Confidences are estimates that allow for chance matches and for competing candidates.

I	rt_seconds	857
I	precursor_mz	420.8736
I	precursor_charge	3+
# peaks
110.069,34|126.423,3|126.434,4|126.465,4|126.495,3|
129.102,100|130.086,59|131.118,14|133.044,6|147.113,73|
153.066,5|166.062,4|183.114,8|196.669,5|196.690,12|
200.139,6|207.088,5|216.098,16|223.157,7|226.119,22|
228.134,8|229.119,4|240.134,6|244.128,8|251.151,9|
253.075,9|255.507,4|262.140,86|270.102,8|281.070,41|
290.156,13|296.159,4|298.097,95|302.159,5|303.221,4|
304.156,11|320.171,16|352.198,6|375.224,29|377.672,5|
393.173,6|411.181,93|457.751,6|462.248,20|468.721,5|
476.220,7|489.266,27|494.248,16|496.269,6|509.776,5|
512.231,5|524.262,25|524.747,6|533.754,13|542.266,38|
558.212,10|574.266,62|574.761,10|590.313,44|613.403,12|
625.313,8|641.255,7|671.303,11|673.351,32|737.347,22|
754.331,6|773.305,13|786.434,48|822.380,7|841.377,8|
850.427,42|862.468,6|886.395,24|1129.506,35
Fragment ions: 147.113 -> y1; 262.140 -> y2; 375.224 -> y3; 489.266 -> y4; 590.313 -> y5; 737.347 -> y6; 850.427 -> y7; 494.248 -> y8++; 574.266 -> y9++; 411.181 -> b3; 524.262 -> b4; 671.303 -> b5; 886.395 -> b7; 129.102 -> y1-H2O; 130.086 -> y1-NH3; 244.128 -> y2-H2O; 673.351 -> y6-CH4SO; 786.434 -> y7-CH4SO; 462.248 -> y8-CH4SO++; 1129.506 -> y9-H2O; 542.266 -> y9-CH4SO++; 393.173 -> b3-H2O; 754.331 -> b6-H2O; 377.672 -> b6-H2O++; 496.269 -> a4; 200.139 -> NI-CO internal; 216.098 -> TN internal; 223.157 -> HL-CO internal; 228.134 -> NI internal; 229.119 -> ID internal; 251.151 -> HL internal; 270.102 -> C[+57.0215]H-CO internal; 298.097 -> C[+57.0215]H internal; 476.220 -> LM[+15.9949]TN internal; 558.212 -> C[+57.0215]HLM[+15.9949] internal; 110.069 -> Imm-H; 133.044 -> Imm-C(cam)
Possible sequences:
#1 LC[+57.0215]HLM[+15.9949]TNIDK, 0.99
Formula: C52H89N15O17S2; Calculated monoisotopic mass: 1259.6002 Da; Cleavages seen: 9 of 9; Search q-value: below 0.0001; Protein's organism: Sordaria macrospora; Observed mass: 1259.599 Da; Order not shown by the fragments: none

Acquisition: The sample was sourced from Sordaria macrospora. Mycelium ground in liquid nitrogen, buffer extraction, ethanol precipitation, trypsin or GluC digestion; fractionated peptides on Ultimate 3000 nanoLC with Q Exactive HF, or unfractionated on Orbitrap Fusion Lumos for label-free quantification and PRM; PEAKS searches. Proteolysis: trypsin.